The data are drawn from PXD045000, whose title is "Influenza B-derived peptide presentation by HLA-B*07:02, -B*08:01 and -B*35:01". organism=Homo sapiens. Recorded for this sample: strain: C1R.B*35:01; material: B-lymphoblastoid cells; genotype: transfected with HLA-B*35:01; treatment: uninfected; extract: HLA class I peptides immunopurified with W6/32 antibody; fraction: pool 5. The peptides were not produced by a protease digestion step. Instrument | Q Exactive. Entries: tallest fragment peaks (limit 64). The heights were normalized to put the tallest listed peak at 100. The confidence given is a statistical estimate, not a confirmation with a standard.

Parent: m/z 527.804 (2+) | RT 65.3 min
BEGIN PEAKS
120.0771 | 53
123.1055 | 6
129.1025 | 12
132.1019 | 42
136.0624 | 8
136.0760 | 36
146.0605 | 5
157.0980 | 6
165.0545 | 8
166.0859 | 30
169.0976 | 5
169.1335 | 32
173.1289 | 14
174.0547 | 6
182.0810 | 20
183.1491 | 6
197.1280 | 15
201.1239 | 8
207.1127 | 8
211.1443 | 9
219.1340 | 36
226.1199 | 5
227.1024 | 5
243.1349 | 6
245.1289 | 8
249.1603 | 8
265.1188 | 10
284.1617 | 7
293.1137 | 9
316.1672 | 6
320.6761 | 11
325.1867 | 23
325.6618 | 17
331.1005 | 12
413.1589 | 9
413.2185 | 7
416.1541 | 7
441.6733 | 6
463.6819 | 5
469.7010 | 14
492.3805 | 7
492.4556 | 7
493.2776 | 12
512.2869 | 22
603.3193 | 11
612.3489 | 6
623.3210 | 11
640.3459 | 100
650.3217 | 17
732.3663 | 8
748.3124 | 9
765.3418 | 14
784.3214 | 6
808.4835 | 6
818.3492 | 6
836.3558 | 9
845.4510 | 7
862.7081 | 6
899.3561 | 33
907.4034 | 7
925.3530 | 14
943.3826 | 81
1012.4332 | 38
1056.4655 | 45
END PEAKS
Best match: FPAPVQPVSL
Probability: 99%
Mods: none
Chemical formula: C51H79N11O13
Matched intensity: 28%
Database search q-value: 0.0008
Protein match: PHD finger protein 21A (PHF21A, Q96BD5)
Position in protein: 467-476
Protein's organism: Homo sapiens
Measured neutral mass: 1053.593 Da
Peaks accounted for: 132.1019 y1 | 201.1239 y2-H2O | 219.1340 y2 | 245.1289 b2 | 284.1617 internal PVS | 316.1672 b3 | 325.1867 internal PVQ | 413.2185 b4 | 493.2776 internal PAPVQ | 512.2869 b5 | 612.3489 a6 | 623.3210 b6-NH3 | 640.3459 b6